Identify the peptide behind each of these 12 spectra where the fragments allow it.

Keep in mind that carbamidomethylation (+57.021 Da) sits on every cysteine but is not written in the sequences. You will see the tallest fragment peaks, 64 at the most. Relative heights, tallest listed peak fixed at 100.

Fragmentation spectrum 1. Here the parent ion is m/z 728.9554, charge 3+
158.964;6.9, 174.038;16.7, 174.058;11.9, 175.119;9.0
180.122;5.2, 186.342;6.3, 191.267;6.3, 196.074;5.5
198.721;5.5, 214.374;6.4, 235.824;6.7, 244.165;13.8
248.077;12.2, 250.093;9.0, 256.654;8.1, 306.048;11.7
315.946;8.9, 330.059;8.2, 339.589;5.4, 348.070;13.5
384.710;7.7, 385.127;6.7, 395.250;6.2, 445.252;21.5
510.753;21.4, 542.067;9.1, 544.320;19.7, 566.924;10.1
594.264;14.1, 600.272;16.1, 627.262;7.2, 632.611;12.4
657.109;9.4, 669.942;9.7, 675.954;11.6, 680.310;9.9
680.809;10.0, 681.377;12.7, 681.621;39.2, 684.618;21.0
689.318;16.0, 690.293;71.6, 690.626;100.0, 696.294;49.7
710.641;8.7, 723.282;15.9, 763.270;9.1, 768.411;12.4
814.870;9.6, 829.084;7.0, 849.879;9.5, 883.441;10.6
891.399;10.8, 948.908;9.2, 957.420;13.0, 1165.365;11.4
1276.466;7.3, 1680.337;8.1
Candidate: (+42.01)-MDTS(+79.97)NHNQDHDSHVAAQR
How sure: 70%
Alternative assignments: (+42.01)-MDT(+79.97)SNHNQDHDSHVAAQR (confidence 30%)
Positional isomers that this scan does not fully resolve.
Annotated peaks under the best match: y1 175.119; y4 445.252; y5 544.320; y6 681.377; y7 768.411; y7 2+ 384.710; y8 883.441; y9 2+ 510.753; y12 2+ 689.318; y14 2+ 814.870; b1 174.058; b9 1165.365; y12-H2O 2+ 680.310; y12-NH3 2+ 680.809; y17-H3PO4 2+ 957.420; parent-H3PO4 3+ 696.294; parent-NH3 3+ 723.282

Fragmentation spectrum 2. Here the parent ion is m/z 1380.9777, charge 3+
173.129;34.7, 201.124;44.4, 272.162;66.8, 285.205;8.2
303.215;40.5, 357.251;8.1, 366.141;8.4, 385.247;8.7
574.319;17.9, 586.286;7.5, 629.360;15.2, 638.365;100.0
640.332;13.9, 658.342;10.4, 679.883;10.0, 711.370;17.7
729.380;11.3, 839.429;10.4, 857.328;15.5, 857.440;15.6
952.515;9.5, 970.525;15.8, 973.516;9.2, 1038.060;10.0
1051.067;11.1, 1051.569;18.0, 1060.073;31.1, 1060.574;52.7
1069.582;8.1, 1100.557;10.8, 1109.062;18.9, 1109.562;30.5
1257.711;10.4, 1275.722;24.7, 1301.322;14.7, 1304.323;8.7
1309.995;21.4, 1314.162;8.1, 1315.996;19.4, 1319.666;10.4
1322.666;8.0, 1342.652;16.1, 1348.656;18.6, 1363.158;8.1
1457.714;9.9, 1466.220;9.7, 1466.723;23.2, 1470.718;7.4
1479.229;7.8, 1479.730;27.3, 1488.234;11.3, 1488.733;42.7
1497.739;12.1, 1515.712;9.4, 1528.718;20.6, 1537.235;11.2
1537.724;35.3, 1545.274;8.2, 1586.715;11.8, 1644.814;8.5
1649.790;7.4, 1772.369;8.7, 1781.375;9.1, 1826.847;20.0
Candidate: no peptide assigned

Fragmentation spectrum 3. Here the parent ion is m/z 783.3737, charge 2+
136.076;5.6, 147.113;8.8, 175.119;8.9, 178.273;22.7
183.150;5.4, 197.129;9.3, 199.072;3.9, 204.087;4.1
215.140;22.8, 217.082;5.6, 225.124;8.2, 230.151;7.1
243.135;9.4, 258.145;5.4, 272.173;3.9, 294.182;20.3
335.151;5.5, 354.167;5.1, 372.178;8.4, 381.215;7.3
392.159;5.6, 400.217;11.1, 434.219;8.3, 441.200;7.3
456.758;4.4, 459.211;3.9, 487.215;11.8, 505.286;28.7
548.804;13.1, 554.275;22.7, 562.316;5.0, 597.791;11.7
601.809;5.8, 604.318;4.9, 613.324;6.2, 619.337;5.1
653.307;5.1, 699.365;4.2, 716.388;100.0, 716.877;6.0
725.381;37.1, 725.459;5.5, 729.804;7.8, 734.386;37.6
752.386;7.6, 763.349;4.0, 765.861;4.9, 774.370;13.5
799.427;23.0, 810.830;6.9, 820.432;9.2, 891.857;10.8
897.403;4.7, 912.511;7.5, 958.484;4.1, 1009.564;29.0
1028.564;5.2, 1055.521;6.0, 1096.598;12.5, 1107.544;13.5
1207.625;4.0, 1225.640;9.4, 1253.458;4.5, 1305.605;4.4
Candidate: ELESPLT(+79.97)PGKVCR
How sure: 99%
Annotated peaks: y1 175.119; y2 335.151; y3 434.219; y4 562.316; y5 619.337; y6 716.388; y7 897.403; y9 1107.544; y9 2+ 554.275; y10 2+ 597.791; b2 243.135; b3 372.178; b4 459.211; y6-NH3 699.365; y7-H3PO4 799.427; y7-H3PO4 2+ 400.217; y8-H3PO4 912.511; y8-H3PO4 2+ 456.758; y9-H3PO4 1009.564; y9-H3PO4 2+ 505.286; y10-H3PO4 1096.598; y10-H3PO4 2+ 548.804; y11-H3PO4 1225.640; y11-H2O 1305.605; y11-H3PO4 2+ 613.324; y11-H2O 2+ 653.307; b2-H2O 225.124; b3-H2O 354.167; b4-H2O 441.200; b7-H3PO4 752.386; a2 215.140; parent-H3PO4 2+ 734.386; parent-H2O 2+ 774.370; internal ES-H2O 199.072; internal ES 217.082; internal PLT(+79.97) 392.159

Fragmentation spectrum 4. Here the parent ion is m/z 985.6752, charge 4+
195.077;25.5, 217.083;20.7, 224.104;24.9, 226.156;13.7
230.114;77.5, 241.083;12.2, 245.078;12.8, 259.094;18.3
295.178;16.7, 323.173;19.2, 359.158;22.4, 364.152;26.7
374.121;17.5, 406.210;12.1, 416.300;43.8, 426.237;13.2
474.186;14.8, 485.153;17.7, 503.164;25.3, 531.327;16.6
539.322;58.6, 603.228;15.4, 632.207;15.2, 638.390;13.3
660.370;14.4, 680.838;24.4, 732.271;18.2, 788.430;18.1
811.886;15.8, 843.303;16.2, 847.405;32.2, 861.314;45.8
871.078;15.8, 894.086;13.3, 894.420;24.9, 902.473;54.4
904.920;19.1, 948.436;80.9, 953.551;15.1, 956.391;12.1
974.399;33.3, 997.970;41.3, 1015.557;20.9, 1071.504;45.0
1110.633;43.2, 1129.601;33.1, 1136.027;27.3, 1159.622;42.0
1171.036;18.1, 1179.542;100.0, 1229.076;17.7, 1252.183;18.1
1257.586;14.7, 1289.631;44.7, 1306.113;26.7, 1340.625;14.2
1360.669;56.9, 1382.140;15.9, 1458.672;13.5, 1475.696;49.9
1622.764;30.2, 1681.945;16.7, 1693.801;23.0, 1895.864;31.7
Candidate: TQEDEEEISTS(+79.97)PGVSEFVSDAFDACNLNQEDLRK
How sure: 95%
Annotated peaks: y3 416.300; y4 531.327; y5 660.370; y6 788.430; y7 902.473; y8 1015.557; y9 1129.601; y10 1289.631; y11 1360.669; y11 2+ 680.838; y12 1475.696; y13 1622.764; y13 2+ 811.886; y14 1693.801; y14 2+ 847.405; y15 2+ 904.920; y16 1895.864; y16 2+ 948.436; y17 2+ 997.970; y18 2+ 1071.504; y19 2+ 1136.027; y20 2+ 1179.542; y21 2+ 1229.076; y22 2+ 1257.586; y23 2+ 1306.113; y23 3+ 871.078; b2 230.114; b3 359.158; b4 474.186; b5 603.228; b6 732.271; b7 861.314; b8 974.399; y12-NH3 1458.672; y20-NH3 2+ 1171.036; y24-H3PO4 2+ 1340.625; b7-H2O 843.303; b8-H2O 956.391; internal SE 217.083; internal EE-H2O 241.083; internal ED 245.078; internal EE 259.094; internal SEF 364.152; internal EDE 374.121; internal EDEE 503.164

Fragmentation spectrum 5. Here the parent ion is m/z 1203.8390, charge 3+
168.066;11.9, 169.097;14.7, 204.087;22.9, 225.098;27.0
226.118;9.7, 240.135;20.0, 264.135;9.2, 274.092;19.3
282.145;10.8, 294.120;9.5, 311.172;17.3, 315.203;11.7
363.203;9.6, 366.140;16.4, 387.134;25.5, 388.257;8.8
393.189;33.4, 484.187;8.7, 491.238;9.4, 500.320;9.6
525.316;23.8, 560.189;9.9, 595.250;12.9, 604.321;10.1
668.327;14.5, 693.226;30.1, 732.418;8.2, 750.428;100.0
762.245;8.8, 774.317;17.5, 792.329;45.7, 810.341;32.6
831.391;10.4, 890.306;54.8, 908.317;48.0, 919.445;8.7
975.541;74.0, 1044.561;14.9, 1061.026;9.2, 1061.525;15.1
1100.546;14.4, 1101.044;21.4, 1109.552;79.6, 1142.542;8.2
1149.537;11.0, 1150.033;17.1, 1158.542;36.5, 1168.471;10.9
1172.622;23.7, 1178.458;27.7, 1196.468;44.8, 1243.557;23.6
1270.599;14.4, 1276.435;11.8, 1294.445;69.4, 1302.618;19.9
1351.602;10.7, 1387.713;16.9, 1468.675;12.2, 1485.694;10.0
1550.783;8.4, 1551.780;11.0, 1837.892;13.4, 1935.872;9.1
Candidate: HSS(+79.97)VSDSQPCEPPSVGTEYSQGAS(+79.97)PQPQHQLK
How sure: 70%
Alternative assignments: HSSVS(+79.97)DSQPCEPPSVGTEYSQGAS(+79.97)PQPQHQLK (confidence 20%); HS(+79.97)SVSDSQPCEPPSVGTEYSQGAS(+79.97)PQPQHQLK (confidence 5%)
Positional isomers that this scan does not fully resolve.
Annotated peaks under the best match: y3 388.257; y4 525.316; y6 750.428; y8 975.541; y9 1142.542; y11 1270.599; y13 1485.694; y17 1935.872; y21 2+ 1158.542; y24 2+ 1351.602; b2 225.098; b6 693.226; b8 908.317; b11 1294.445; y9-H3PO4 1044.561; y11-H3PO4 1172.622; y13-H3PO4 1387.713; y13-NH3 1468.675; y14-H3PO4 1550.783; y17-H3PO4 1837.892; y17-H3PO4 2+ 919.445; y20-H3PO4 2+ 1061.026; y21-H3PO4 2+ 1109.552; y21-H2O 2+ 1149.537; y21-NH3 2+ 1150.033; y24-H3PO4 2+ 1302.618; b3-H3PO4 294.120; b4-H3PO4 393.189; b5-H2O 560.189; b6-H3PO4 595.250; b7-H2O 762.245; b8-H3PO4 810.341; b8-H2O 890.306; b11-H3PO4 1196.468; b11-H2O 1276.435; internal QP 226.118; internal PPS-H2O 264.135; internal PPS 282.145; internal PCE 387.134; internal PCEP 484.187; internal QPQH 491.238; internal PQHQL 604.321; y20-H3PO4 2+ isotope 1061.525; y14-H3PO4 isotope 1551.780

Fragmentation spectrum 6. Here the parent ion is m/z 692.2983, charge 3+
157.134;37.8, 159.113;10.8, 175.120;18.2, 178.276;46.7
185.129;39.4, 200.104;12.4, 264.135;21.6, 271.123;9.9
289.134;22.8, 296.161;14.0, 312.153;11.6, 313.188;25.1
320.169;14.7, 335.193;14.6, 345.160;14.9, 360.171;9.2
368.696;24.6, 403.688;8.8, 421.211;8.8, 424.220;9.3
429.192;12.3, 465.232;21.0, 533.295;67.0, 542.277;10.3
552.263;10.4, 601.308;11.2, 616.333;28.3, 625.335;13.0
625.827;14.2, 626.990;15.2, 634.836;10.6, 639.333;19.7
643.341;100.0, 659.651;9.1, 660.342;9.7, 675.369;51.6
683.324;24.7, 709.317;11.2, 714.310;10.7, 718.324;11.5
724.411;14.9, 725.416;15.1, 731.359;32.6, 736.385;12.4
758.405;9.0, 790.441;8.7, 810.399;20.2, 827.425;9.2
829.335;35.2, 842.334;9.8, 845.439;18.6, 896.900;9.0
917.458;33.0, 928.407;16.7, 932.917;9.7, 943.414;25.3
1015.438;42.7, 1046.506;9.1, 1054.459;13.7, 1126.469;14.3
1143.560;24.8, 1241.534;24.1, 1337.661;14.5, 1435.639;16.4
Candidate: IACKS(+79.97)PPPESVDT(+79.97)PTSTK
How sure: 98%
Annotated peaks: y3 335.193; y5 533.295; y6 714.310; y7 829.335; y8 928.407; y9 1015.438; y11 1241.534; y13 1435.639; y13 2+ 718.324; b2 185.129; b3 345.160; y6-H3PO4 616.333; y7-H3PO4 731.359; y9-H3PO4 917.458; y10-H3PO4 1046.506; y10-H2O 1126.469; y11-H3PO4 1143.560; y13-H3PO4 1337.661; y13-H2O 2+ 709.317; y16-H3PO4 2+ 896.900; b5-H3PO4 542.277; b6-H3PO4 639.333; b6-H3PO4 2+ 320.169; b7-H3PO4 736.385; b7-H3PO4 2+ 368.696; a2 157.134; internal CK 289.134; internal ACK 360.171; internal PPPE 421.211

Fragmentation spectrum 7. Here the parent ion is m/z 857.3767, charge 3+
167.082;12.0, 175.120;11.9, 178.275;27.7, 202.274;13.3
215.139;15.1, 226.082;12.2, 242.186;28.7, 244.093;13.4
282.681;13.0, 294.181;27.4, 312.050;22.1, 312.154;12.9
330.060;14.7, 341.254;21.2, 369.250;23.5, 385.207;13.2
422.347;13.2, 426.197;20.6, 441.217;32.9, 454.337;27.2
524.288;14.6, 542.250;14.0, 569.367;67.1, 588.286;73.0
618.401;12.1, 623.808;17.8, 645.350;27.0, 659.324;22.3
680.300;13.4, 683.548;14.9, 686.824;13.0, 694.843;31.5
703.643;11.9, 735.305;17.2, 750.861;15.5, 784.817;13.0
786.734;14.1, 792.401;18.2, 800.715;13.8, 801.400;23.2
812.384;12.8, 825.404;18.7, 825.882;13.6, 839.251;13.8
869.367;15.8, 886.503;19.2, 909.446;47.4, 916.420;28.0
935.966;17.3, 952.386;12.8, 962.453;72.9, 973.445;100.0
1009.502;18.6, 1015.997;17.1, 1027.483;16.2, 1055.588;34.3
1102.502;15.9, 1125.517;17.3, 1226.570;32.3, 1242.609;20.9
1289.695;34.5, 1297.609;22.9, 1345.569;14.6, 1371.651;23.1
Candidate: LKIVDPYGGS(+79.97)DDEQGDNVFM(+15.99)FK
How sure: 95%
Annotated peaks: y2 294.181; y3 441.217; y4 588.286; y6 801.400; y7 916.420; y8 973.445; y11 1345.569; b2 242.186; b4 454.337; b5 569.367; b8 886.503; b13 2+ 735.305; y4-CH4SO 524.288; y8-CH4SO 909.446; y9-H2O 2+ 542.250; y17-H3PO4 2+ 952.386; b12-H3PO4 1242.609; b13-H3PO4 1371.651; internal VDP 312.154; internal KIV 341.254

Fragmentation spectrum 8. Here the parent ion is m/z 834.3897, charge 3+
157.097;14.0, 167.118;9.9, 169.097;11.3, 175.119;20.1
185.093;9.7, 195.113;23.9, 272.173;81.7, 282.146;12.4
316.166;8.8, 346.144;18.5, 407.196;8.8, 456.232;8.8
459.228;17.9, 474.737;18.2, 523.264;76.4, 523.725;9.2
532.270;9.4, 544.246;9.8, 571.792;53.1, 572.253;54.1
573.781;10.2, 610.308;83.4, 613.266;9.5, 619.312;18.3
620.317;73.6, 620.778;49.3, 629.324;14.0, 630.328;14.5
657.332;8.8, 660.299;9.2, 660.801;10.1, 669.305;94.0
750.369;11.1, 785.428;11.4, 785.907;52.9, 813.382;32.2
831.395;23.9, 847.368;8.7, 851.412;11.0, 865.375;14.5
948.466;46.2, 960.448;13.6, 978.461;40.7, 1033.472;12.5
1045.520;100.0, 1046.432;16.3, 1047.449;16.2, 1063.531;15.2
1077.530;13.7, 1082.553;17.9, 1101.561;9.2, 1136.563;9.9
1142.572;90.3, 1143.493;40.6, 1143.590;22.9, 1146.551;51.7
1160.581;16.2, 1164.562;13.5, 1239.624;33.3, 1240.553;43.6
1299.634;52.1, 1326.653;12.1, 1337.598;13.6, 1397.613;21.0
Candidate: IPM(+15.99)TPTSSFVSPPPPTAS(+79.97)PHSNR
How sure: 95%
Annotated peaks: y1 175.119; y5 610.308; y9 2+ 523.725; y10 1143.493; y10 2+ 572.253; y11 1240.553; y11 2+ 620.778; y12 1337.598; y12 2+ 669.305; b4 459.228; b6 657.332; b8 831.395; b9 978.461; b10 1077.530; b11 1164.562; y7-H3PO4 750.369; y8-H3PO4 851.412; y9-H3PO4 948.466; y9-H3PO4 2+ 474.737; y10-H3PO4 1045.520; y10-H3PO4 2+ 523.264; y11-H3PO4 1142.572; y11-H3PO4 2+ 571.792; y12-H3PO4 1239.624; y12-H3PO4 2+ 620.317; y12-H2O 2+ 660.299; y13-H3PO4 1326.653; b8-H2O 813.382; b9-H2O 960.448; b11-H2O 1146.551; a11 1136.563; internal SP-CO 157.097; internal PP-CO 167.118; internal SP 185.093; internal PP 195.113; internal SPP 282.146; internal PM(+15.99)T 346.144; internal PM(+15.99)TPT 544.246; internal PTSSFV 619.312; y12-H2O 2+ isotope 660.801; y11-H3PO4 isotope 1143.590

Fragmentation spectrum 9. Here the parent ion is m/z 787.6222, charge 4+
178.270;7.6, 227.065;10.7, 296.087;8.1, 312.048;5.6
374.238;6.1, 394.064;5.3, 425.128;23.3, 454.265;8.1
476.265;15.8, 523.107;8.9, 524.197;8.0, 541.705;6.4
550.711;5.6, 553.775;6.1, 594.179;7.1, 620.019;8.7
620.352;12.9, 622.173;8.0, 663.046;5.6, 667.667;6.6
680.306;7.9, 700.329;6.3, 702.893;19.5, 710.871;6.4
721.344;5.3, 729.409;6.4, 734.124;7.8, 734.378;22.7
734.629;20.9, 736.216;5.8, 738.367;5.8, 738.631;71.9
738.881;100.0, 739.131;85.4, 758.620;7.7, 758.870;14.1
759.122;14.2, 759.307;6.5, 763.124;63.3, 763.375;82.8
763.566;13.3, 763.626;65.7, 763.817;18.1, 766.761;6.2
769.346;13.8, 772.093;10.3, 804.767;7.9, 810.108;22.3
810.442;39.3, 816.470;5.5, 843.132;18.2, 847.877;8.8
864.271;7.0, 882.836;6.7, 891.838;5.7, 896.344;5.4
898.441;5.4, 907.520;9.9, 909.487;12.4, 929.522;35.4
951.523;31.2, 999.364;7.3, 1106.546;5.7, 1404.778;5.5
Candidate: unassigned

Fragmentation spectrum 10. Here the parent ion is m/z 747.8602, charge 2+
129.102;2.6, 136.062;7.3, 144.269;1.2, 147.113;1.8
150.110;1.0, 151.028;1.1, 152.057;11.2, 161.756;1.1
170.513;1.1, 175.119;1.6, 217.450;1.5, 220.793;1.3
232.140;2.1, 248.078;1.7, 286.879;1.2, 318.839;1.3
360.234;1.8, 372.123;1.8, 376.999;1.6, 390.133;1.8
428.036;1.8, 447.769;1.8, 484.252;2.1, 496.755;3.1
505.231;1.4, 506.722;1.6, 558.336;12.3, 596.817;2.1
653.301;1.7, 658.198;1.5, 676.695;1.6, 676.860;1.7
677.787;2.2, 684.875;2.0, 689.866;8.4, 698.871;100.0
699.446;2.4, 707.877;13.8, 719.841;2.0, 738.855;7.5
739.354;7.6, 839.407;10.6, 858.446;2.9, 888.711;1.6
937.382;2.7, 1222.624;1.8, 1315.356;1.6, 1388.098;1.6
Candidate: (+42.01)-MESLPRT(+79.97)PTKGR
How sure: 99%
Annotated peaks: y1 175.119; y2 232.140; y3 360.234; y5 558.336; y6 739.354; y8 2+ 496.755; y10 2+ 596.817; b3 390.133; b7 937.382; y8-H3PO4 2+ 447.769; b3-H2O 372.123; b7-H3PO4 839.407; b11-H3PO4 1222.624; parent-H3PO4 2+ 698.871; parent-H2O 2+ 738.855

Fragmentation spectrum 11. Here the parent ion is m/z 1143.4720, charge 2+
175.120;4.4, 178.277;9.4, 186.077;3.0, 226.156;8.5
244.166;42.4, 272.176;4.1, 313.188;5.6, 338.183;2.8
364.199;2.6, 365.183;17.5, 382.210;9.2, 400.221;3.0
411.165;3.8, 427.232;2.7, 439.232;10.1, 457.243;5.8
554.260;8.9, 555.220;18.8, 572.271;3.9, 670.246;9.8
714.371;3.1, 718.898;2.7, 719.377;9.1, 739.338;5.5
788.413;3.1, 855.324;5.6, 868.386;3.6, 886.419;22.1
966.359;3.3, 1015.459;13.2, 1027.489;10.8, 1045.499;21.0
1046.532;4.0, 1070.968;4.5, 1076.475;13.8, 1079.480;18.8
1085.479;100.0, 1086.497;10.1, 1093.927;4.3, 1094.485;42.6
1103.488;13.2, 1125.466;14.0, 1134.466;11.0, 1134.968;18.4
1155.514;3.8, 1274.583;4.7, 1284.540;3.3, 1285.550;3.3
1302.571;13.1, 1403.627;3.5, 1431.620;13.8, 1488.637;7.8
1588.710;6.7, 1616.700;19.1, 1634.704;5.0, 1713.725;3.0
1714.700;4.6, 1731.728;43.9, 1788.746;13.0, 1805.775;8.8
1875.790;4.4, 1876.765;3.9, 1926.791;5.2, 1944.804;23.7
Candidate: no confident match

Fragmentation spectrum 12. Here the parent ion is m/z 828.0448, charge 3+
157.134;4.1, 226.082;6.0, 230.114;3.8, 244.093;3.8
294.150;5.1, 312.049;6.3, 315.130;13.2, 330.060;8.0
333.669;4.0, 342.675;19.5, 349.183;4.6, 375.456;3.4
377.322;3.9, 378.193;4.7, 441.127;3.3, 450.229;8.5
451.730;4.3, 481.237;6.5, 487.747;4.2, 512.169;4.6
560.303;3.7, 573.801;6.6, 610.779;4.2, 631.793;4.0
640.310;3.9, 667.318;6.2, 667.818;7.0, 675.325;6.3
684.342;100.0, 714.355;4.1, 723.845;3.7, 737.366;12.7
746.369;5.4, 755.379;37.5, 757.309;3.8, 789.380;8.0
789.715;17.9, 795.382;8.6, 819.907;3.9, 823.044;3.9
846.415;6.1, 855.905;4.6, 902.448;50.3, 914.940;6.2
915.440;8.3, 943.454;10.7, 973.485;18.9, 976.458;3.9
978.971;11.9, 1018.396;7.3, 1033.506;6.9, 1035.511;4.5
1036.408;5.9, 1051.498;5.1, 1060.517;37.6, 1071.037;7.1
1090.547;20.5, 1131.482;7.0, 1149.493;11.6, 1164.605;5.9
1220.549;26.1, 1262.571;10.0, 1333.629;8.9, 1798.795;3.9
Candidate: SSS(+79.97)AIAGHGSTILCSAFAPHTSSR
How sure: 55%
Alternative assignments: SS(+79.97)SAIAGHGSTILCSAFAPHTSSR (confidence 30%); S(+79.97)SSAIAGHGSTILCSAFAPHTSSR (confidence 10%)
Positional isomers that this scan does not fully resolve.
Annotated peaks under the best match: y3 349.183; y4 450.229; y5 2+ 294.150; y6 684.342; y6 2+ 342.675; y7 755.379; y7 2+ 378.193; y8 902.448; y8 2+ 451.730; y9 973.485; y10 1060.517; y11 1220.549; y11 2+ 610.779; y12 1333.629; y12 2+ 667.318; y16 2+ 846.415; y17 2+ 914.940; y18 2+ 943.454; y19 2+ 978.971; y20 2+ 1035.511; y21 2+ 1071.037; y21 3+ 714.355; b11 1036.408; b12 1149.493; b13 1262.571; b13 2+ 631.793; b18 1798.795; y6-H2O 2+ 333.669; y7-H2O 737.366; b3-H3PO4 244.093; b4-H3PO4 315.130; b11-H2O 1018.396; b12-H2O 1131.482; b13-H3PO4 1164.605; parent-H3PO4 3+ 795.382; y12 2+ isotope 667.818; y17 2+ isotope 915.440

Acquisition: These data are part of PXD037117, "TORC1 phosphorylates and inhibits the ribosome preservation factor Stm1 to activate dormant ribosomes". Species in the dataset: Saccharomyces cerevisiae and Homo sapiens. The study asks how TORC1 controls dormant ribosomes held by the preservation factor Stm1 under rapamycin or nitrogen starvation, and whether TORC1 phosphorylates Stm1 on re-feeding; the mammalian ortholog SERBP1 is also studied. These spectra were measured on Orbitrap Fusion Lumos.